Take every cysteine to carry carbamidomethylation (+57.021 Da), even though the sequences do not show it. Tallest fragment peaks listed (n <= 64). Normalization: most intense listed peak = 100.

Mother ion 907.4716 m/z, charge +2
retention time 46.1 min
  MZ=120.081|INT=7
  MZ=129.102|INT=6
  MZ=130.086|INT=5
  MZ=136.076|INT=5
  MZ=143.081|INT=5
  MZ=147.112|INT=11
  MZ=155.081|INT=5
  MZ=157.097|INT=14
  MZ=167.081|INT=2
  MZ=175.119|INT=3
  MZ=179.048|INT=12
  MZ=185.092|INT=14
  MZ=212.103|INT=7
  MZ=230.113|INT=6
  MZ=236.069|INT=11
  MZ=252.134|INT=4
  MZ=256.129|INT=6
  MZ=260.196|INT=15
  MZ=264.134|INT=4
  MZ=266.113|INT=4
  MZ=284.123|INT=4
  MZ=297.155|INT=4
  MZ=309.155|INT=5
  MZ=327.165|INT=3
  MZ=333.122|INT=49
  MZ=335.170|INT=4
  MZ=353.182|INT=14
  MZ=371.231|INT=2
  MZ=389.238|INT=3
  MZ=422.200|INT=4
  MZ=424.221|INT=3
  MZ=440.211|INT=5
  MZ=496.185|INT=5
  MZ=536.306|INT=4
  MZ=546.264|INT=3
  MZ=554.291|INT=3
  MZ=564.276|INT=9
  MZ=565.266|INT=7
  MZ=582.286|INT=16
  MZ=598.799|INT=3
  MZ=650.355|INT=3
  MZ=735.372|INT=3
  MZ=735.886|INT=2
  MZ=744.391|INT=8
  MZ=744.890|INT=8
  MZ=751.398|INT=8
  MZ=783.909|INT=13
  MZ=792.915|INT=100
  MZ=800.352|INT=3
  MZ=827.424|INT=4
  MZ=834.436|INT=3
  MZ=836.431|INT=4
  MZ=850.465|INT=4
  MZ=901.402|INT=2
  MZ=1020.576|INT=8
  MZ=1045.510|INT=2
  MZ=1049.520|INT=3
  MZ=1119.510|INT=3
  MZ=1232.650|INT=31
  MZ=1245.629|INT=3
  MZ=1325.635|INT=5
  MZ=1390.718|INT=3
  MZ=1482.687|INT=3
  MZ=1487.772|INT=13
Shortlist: {"AASPPGTPDGLVTNFEIK": "very strong"}
Elemental formula: C81H128N20O27; Precursor error: +1.6 ppm; Explained intensity: 70%; Backbone bonds with an ion: 13 of 17; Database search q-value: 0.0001; Observed mass: 1812.929 Da; Order not shown by the fragments: G6-T7, P8-D9, G10-L11
Interpreted peaks:
  MZ=120.081|INT=7 [Imm-F]
  MZ=129.102|INT=6 [y1-H2O]
  MZ=130.086|INT=5 [y1-NH3]
  MZ=136.076|INT=5 [?]
  MZ=143.081|INT=5 [b2]
  MZ=147.112|INT=11 [y1]
  MZ=155.081|INT=5 [int(PG)]
  MZ=157.097|INT=14 [int(SP-CO)]
  MZ=167.081|INT=2 [int(SP-H2O)]
  MZ=175.119|INT=3 [?]
  MZ=179.048|INT=12 [?]
  MZ=185.092|INT=14 [int(SP)]
  MZ=212.103|INT=7 [b3-H2O]
  MZ=230.113|INT=6 [b3]
  MZ=236.069|INT=11 [?]
  MZ=252.134|INT=4 [int(PPG)]
  MZ=256.129|INT=6 [int(ASP)]
  MZ=260.196|INT=15 [y2]
  MZ=264.134|INT=4 [?]
  MZ=266.113|INT=4 [?]
  MZ=284.123|INT=4 [?]
  MZ=297.155|INT=4 [?]
  MZ=309.155|INT=5 [b4-H2O]
  MZ=327.165|INT=3 [b4]
  MZ=333.122|INT=49 [?]
  MZ=335.170|INT=4 [?]
  MZ=353.182|INT=14 [int(ASPP)]
  MZ=371.231|INT=2 [y3-H2O]
  MZ=389.238|INT=3 [y3]
  MZ=422.200|INT=4 [?]
  MZ=424.221|INT=3 [b5]
  MZ=440.211|INT=5 [?]
  MZ=496.185|INT=5 [?]
  MZ=536.306|INT=4 [y4]
  MZ=546.264|INT=3 [?]
  MZ=554.291|INT=3 [a7]
  MZ=564.276|INT=9 [b7-H2O]
  MZ=565.266|INT=7 [?]
  MZ=582.286|INT=16 [b7]
  MZ=598.799|INT=3 [?]
  MZ=650.355|INT=3 [y5]
  MZ=735.372|INT=3 [?]
  MZ=735.886|INT=2 [?]
  MZ=744.391|INT=8 [y14++]
  MZ=744.890|INT=8 [y14++ M+1]
  MZ=751.398|INT=8 [y6]
  MZ=783.909|INT=13 [y15-H2O++]
  MZ=792.915|INT=100 [y15++]
  MZ=800.352|INT=3 [?]
  MZ=827.424|INT=4 [y16-H2O++]
  MZ=834.436|INT=3 [?]
  MZ=836.431|INT=4 [y16++]
  MZ=850.465|INT=4 [y7]
  MZ=901.402|INT=2 [?]
  MZ=1020.576|INT=8 [y9]
  MZ=1045.510|INT=2 [?]
  MZ=1049.520|INT=3 [?]
  MZ=1119.510|INT=3 [?]
  MZ=1232.650|INT=31 [y11]
  MZ=1245.629|INT=3 [?]
  MZ=1325.635|INT=5 [?]
  MZ=1390.718|INT=3 [y13]
  MZ=1482.687|INT=3 [?]
  MZ=1487.772|INT=13 [y14]

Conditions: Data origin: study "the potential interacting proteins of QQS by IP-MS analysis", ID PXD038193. The origin of the sample is Arabidopsis thaliana. Conditions of this sample: material: anthers; time: flower stage 12-15; genotype: wild type; extract: anti-FLAG immunoprecipitation. Proteins were proteolysed with trypsin. Recorded with HCD fragmentation (instrument: LTQ).